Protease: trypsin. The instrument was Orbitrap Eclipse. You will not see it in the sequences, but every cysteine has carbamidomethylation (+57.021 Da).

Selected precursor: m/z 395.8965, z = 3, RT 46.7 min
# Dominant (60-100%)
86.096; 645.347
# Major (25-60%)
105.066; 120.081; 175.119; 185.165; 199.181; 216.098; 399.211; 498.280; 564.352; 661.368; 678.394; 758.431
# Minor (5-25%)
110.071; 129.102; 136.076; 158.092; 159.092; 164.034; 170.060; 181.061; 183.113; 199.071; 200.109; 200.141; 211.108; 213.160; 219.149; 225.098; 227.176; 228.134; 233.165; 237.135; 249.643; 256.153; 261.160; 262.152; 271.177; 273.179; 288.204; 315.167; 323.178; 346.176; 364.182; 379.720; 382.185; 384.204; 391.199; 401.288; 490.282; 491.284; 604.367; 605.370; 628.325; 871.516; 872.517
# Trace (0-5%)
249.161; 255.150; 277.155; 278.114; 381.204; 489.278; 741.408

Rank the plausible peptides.
  SQVLIFVHSR: 99%

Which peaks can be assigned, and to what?
86.096 = immonium L/I, 110.071 = immonium H, 120.081 = immonium F, 158.092 = y1-NH3+, 175.119 = y1+, 185.165 = internal VL-CO, 199.071 = b2-NH3+, 199.181 = internal LI-CO, 200.109 = y3++, 200.141 = internal QV-CO, 213.160 = internal VL, 216.098 = b2+, 225.098 = internal HS, 227.176 = internal LI, 228.134 = internal QV, 233.165 = internal IF-CO, 237.135 = internal VH, 249.643 = y4++, 261.160 = internal IF, 262.152 = y2+, 315.167 = b3+, 323.178 = y5++, 379.720 = y6++, 381.204 = y3-H2O+, 382.185 = y3-NH3+, 384.204 = internal FVH, 399.211 = y3+, 498.280 = y4+, 628.325 = y5-NH3+, 645.347 = y5+, 741.408 = y6-NH3+, 758.431 = y6+, 871.516 = y7+, 872.517 = y7+ isotope